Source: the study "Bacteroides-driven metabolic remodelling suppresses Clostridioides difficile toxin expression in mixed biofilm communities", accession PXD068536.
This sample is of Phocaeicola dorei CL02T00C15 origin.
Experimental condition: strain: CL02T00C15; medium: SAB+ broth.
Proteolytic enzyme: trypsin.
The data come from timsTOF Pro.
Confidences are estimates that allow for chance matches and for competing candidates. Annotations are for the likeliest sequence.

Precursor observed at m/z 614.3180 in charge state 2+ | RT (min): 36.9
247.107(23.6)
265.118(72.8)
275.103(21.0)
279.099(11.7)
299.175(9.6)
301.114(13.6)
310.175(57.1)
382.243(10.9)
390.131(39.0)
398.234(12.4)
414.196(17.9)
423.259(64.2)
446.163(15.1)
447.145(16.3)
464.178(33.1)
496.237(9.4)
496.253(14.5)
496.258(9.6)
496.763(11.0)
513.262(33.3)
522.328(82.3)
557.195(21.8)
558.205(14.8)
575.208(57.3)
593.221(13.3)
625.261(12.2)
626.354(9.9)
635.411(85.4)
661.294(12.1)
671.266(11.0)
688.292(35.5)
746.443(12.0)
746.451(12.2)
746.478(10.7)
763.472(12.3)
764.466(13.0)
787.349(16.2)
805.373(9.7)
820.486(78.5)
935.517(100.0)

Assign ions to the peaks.
m/z 265.12: a2
m/z 275.10: b2-H2O
m/z 279.10: YD internal
m/z 301.11: DGQ internal
m/z 310.18: y2
m/z 382.24: y6++
m/z 390.13: b3-H2O
m/z 414.20: DGQI internal
m/z 423.26: y3
m/z 447.15: b4-H2O
m/z 464.18: YDGQ internal
m/z 522.33: y4
m/z 575.21: b5-H2O
m/z 593.22: b5
m/z 635.41: y5
m/z 688.29: b6-H2O
m/z 746.44: y6-NH3
m/z 763.47: y6
m/z 805.37: b7
m/z 820.49: y7
m/z 935.52: y8

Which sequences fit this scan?
EYDGQIVIYK
Chance of being right: 99%

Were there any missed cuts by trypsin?
There are none.